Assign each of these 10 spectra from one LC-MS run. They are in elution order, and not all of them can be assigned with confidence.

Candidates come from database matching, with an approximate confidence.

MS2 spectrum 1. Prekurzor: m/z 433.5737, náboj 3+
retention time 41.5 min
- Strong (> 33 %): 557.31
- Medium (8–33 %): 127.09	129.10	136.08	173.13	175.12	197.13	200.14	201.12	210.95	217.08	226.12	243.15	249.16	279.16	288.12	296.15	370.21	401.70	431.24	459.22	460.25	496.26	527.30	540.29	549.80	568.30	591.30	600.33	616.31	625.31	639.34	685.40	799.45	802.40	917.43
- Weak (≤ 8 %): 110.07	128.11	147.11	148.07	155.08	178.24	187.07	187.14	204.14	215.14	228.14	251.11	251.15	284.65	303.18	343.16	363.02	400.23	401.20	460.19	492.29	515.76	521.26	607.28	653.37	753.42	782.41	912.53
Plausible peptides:
1. VTDALNKPPTSR (good)
Calculated mass: 1297.6990 Da
Ion assignments:
m/z 557.31: y5
m/z 799.45: y7
m/z 460.25: y4
m/z 288.12: internal-TDA
m/z 201.12: b2
m/z 685.40: y6
m/z 173.13: a2
m/z 600.33: y11^2
m/z 175.12: y1
m/z 549.80: y10^2
m/z 279.16: y5^2
m/z 540.29: y5-NH3
m/z 912.53: y8
m/z 492.29: y9^2
m/z 782.41: y7-NH3
m/z 400.23: y7^2
m/z 401.20: internal-TDAL

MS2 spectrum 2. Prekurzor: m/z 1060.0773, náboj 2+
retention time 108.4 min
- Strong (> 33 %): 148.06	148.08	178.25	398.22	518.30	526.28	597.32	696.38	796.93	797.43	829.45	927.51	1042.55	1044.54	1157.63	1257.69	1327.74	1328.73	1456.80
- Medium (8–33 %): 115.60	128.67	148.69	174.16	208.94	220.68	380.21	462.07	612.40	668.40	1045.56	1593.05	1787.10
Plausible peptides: no reliable match

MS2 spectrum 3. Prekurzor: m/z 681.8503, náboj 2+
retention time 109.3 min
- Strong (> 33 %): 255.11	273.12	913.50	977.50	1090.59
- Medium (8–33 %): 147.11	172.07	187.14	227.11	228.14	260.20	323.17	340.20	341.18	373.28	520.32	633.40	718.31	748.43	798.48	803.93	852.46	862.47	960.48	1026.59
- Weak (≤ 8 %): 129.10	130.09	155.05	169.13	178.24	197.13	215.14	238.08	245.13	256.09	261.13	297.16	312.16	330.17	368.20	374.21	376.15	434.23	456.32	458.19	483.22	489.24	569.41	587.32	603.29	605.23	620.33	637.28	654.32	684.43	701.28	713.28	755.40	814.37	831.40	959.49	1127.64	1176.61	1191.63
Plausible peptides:
1. GNTLVDTLEC[Carbamidomethyl]LK (tentative)
2. GTNLVDTLEC[Carbamidomethyl]LK (speculative)
Ion assignments under the best match:
m/z 977.50: y8
m/z 273.12: b3
m/z 255.11: b3-H2O
m/z 1090.59: y9
m/z 172.07: b2
m/z 187.14: internal-TL-CO
m/z 147.11: y1
m/z 260.20: y2
m/z 960.48: y8-NH3
m/z 245.13: a3
m/z 368.20: b4-H2O
m/z 215.14: internal-TL
m/z 1191.63: y10
m/z 155.05: b2-NH3
m/z 256.09: b3-NH3
m/z 130.09: y1-NH3
m/z 312.16: internal-DTL-H2O
m/z 129.10: y1-H2O
m/z 959.49: y8-H2O
m/z 330.17: internal-DTL
m/z 197.13: internal-TL-H2O
m/z 587.32: y10-H2O^2

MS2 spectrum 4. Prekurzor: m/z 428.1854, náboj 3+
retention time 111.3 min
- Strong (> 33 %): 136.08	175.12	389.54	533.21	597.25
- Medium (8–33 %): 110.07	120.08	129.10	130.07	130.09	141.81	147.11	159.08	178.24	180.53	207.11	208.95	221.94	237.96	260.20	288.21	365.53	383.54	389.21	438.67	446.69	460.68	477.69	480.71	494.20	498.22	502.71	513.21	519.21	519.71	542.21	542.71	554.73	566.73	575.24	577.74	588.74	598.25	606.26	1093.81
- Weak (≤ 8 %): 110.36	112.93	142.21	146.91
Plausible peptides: unidentified

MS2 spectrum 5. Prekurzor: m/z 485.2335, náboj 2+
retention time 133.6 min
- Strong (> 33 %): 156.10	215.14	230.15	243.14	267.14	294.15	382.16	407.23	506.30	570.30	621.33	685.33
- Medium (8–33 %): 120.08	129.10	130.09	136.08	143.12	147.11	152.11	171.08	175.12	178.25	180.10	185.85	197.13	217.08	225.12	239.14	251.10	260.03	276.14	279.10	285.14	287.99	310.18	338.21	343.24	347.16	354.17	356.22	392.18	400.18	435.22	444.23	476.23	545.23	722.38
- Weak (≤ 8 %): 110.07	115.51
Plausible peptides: unassigned

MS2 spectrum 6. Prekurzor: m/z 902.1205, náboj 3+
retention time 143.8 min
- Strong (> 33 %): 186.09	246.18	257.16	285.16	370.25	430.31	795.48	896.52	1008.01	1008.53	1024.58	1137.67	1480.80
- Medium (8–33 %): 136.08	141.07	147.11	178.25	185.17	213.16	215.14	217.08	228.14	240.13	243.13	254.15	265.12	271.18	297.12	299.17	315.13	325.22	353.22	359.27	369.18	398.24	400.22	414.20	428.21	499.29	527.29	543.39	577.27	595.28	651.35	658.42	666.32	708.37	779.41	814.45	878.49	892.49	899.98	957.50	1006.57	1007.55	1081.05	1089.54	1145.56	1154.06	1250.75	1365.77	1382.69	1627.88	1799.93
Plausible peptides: unassigned

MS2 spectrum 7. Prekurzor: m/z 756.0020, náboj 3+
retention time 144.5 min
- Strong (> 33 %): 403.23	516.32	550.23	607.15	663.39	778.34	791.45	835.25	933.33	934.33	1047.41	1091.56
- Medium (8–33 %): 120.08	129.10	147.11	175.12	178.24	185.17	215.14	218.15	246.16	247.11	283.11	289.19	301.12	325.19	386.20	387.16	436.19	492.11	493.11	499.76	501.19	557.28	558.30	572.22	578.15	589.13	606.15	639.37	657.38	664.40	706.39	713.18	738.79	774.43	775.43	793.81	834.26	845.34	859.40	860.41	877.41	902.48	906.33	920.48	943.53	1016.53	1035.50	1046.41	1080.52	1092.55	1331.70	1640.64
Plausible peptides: unassigned

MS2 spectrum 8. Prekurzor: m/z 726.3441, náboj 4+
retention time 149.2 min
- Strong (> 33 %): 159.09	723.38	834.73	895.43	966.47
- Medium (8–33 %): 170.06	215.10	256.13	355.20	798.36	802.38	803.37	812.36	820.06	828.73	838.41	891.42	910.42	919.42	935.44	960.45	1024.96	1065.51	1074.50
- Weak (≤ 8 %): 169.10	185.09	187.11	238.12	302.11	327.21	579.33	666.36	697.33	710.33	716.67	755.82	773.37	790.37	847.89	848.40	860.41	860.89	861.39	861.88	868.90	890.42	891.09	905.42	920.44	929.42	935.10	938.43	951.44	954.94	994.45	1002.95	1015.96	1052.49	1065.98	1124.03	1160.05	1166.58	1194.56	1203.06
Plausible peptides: none found

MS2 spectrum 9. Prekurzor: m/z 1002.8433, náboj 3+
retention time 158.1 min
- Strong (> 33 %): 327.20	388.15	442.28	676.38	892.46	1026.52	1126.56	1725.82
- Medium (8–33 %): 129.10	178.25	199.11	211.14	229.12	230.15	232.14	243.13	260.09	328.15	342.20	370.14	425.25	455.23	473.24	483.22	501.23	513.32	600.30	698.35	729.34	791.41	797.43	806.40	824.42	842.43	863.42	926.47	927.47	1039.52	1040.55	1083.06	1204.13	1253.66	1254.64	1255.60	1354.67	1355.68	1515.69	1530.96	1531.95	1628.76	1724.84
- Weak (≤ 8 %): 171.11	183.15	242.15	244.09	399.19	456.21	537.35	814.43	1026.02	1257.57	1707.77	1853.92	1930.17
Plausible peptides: unassigned

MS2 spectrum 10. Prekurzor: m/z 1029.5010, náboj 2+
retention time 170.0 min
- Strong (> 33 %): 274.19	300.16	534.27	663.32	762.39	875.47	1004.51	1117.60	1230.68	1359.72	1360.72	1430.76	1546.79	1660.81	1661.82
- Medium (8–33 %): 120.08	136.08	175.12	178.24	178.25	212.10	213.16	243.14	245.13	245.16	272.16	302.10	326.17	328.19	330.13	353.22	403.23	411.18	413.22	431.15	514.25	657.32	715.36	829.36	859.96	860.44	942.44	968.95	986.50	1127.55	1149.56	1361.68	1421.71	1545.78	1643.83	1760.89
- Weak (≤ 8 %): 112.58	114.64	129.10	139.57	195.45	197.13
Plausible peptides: no peptide assigned

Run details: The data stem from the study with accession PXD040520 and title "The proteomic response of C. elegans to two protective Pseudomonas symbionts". Species: Caenorhabditis elegans. Sample conditions: material: whole body; genotype: wild type; treatment: Pseudomonas lurida MYb11; time: 12 h post L4 (young adult); medium: peptone-free medium plates. The peptides result from digestion with trypsin. The instrument in this experiment was Orbitrap Fusion Lumos; ions were fragmented by HCD.